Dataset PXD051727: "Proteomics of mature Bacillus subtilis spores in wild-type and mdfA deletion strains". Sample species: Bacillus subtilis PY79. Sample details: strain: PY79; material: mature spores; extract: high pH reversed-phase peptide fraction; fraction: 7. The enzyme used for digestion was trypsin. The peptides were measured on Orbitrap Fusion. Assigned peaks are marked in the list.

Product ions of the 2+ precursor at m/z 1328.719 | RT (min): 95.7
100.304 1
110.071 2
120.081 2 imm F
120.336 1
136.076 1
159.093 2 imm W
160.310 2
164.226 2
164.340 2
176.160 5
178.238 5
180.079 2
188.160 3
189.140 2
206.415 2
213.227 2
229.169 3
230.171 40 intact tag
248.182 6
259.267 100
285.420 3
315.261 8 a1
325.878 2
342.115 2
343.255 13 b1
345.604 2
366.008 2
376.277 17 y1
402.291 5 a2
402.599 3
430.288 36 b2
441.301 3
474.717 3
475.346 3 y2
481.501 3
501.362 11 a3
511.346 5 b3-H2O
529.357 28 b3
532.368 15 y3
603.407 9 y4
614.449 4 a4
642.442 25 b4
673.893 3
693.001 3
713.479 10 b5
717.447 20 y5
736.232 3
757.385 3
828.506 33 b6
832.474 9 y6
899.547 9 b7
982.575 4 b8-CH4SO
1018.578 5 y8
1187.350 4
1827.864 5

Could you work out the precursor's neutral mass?
Mass (neutral) 2655.423 Da, computed as (m/z − 1.00728) × 2.

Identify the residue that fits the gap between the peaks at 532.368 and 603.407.
A difference of 71.039 is observed; it matches alanine (A), residue mass 71.037.

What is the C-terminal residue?
Lysine, K.

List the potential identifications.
{"(tmt)-LSVIADAM(ox)TTGFWSVDNAGVK(tmt)": 0.90}

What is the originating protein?
Uncharacterized zinc-type alcohol dehydrogenase-like protein AdhB (adhB, O06012), residues 157 to 177.